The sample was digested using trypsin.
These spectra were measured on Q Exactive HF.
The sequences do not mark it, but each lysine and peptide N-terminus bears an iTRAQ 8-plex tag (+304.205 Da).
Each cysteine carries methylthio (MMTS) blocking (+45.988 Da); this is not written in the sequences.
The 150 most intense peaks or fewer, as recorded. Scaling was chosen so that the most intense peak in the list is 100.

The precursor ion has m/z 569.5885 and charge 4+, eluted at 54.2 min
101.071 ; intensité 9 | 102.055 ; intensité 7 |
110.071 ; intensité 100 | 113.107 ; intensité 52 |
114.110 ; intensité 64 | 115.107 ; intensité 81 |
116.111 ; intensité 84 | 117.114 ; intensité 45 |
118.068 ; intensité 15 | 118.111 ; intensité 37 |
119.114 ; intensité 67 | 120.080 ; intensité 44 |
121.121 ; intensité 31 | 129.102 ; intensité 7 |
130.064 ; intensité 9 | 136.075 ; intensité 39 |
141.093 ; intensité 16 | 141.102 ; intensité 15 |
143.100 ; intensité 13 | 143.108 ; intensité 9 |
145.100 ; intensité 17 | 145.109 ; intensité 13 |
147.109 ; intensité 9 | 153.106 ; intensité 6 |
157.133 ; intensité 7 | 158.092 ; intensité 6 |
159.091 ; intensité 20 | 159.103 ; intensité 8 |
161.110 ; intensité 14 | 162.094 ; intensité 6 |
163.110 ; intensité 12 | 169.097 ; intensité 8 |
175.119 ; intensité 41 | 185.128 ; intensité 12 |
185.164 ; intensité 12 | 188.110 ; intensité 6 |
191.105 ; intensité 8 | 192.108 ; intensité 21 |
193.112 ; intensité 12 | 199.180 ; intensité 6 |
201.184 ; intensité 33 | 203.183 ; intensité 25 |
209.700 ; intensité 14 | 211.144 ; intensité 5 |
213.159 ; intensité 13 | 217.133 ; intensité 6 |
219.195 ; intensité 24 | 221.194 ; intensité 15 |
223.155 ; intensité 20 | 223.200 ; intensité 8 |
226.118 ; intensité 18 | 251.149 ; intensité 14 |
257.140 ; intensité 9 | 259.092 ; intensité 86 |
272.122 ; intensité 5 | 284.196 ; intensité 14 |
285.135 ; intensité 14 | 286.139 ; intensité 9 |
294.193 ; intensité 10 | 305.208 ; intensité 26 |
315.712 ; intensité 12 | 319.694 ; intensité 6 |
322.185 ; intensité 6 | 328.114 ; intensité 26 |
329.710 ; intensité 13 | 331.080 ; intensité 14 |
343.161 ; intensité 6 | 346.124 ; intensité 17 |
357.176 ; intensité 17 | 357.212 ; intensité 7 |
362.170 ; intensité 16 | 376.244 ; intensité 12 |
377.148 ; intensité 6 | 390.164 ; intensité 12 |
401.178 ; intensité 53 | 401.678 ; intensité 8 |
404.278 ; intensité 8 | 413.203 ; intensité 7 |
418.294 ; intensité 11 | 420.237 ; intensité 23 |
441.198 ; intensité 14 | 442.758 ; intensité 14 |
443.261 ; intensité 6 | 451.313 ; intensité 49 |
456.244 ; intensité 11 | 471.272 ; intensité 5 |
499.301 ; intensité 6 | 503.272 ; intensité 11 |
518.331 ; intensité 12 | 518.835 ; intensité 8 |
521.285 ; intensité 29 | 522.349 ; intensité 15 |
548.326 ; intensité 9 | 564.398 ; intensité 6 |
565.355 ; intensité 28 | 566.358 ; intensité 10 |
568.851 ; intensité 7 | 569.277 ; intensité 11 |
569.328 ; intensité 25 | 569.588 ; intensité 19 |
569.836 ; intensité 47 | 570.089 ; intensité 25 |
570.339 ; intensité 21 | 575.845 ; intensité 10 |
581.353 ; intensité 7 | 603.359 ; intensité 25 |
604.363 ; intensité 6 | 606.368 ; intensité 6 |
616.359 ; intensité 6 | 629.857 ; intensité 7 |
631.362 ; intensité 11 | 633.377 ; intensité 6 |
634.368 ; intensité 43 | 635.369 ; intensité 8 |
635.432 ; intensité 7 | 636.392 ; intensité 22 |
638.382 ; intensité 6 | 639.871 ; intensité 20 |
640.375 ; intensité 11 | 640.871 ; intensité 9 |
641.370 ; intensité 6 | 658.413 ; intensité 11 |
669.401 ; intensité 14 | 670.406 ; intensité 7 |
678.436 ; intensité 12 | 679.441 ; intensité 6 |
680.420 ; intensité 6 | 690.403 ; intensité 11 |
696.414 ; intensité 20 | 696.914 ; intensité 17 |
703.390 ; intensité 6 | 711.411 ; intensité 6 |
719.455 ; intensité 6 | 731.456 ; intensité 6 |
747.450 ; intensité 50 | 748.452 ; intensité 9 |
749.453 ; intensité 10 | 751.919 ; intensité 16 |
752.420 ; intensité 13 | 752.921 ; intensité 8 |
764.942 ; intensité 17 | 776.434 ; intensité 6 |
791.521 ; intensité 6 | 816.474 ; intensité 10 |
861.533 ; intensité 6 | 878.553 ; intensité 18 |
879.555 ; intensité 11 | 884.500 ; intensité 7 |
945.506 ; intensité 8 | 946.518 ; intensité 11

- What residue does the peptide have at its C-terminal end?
  The residue is arginine (R).

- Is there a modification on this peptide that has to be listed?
  No reportable modification.

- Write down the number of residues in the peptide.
  A total of 14 residues.

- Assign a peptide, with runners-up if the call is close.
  {"DTILHIQDKPALFR": 0.99}

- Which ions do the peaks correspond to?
  110.07 imm H
116.11 reporter ion
115.11 reporter ion
119.11 reporter ion
114.11 reporter ion
113.11 reporter ion
747.45 b4+
569.84 p++++ 13C
117.11 reporter ion
634.37 b3+
175.12 y1+
118.11 reporter ion
121.12 reporter ion
521.29 b2+
305.21 whole tag
570.09 p++++ 13C2
603.36 y5+
420.24 b1+
570.34 p++++ 13C3
639.87 y8++
696.41 y9++
569.59 p++++
764.94 y10++
357.18 int IQD
696.91 y9++ 13C
442.76 b5++
518.33 y6++
631.36 y8-NH3++
640.38 y8++ 13C
503.27 b2-H2O+
575.85 y7++
748.45 b4+ 13C
101.07 imm Q
640.87 y8++ 13C2
635.37 b3+ 13C
518.84 y6++ 13C
884.50 b5+
604.36 y5+ 13C
719.46 a4+
606.37 a3+
158.09 y1-NH3+
616.36 b3-H2O+
641.37 y8++ 13C3
499.30 b6++
443.26 b5++ 13C
322.19 y2+

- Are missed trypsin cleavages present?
  No site was missed.